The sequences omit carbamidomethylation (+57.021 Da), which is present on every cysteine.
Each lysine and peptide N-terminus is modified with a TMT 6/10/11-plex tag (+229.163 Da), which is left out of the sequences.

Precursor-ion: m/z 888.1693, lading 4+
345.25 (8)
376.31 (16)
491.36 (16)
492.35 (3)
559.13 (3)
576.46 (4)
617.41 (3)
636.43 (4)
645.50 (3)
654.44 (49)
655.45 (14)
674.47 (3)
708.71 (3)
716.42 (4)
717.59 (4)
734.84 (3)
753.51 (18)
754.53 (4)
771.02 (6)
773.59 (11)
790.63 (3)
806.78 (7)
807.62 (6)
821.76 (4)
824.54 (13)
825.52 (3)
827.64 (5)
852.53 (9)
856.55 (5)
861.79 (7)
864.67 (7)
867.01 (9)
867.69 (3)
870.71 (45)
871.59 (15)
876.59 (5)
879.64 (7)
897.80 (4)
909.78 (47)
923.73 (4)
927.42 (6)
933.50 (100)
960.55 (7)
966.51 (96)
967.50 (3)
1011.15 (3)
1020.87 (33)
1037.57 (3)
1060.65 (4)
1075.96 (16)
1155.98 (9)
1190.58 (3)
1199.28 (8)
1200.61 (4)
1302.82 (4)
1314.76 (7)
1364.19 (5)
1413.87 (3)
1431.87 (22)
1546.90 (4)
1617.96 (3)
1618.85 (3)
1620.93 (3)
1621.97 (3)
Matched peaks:
y1	376.31
y2	491.36
y2 isotope	492.35
y3-H2O	636.43
y3	654.44
y3 isotope	655.45
y4	753.51
y4 isotope	754.53
y5	824.54
y5 isotope	825.52
b6-H2O	856.55
y6	923.73
b15++	1011.15
b16++	1075.96
b17++	1155.98
b18++	1199.28
Peptide: AETDVEEIYHPVM[Oxidation]CTECSTEVAVYDK (99%)
Chemical formula: C146[13C]8H239N33[15N]2O54S3 | Calculated monoisotopic mass: 3548.6403 Da | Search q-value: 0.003 | Protein: E2F-associated phosphoprotein (EAPP, Q56P03) | Precursor neutral mass: 3548.648 Da

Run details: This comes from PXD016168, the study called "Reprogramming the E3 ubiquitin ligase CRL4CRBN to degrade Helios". Sample organism: Homo sapiens. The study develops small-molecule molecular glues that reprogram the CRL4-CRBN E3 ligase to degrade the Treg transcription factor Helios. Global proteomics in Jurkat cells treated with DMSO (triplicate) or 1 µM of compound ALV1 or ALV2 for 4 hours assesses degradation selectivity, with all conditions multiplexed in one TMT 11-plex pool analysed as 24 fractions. Proteolysis was carried out with trypsin. The instrument in this experiment was Orbitrap Fusion Lumos; ions were fragmented by CID. Fragment m/z values are accurate only to about 0.5.